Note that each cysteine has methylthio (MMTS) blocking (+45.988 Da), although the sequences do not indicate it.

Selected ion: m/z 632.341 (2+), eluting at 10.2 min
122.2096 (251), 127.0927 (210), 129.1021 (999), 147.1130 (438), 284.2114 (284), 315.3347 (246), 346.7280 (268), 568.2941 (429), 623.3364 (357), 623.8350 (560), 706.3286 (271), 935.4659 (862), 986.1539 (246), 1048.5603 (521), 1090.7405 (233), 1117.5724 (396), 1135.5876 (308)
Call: KSITKEEETAK
Est. probability: 0.99
Other candidates: -
Chemical formula: C53H94N14O21; Intensity explained: 75%; Bonds covered: 5 of 10; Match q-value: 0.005
Fragment matches: 129.1021 y1-H2O, 147.1130 y1, 568.2941 y10²⁺, 623.3364 precursor-H2O²⁺, 623.8350 precursor-NH3²⁺, 706.3286 y6, 935.4659 y8, 1048.5603 y9, 1117.5724 b10, 1135.5876 y10

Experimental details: Derived from Marchantia polymorpha. The digesting enzyme was trypsin. Acquisition details: instrument Orbitrap Exploris 480, fragmentation HCD.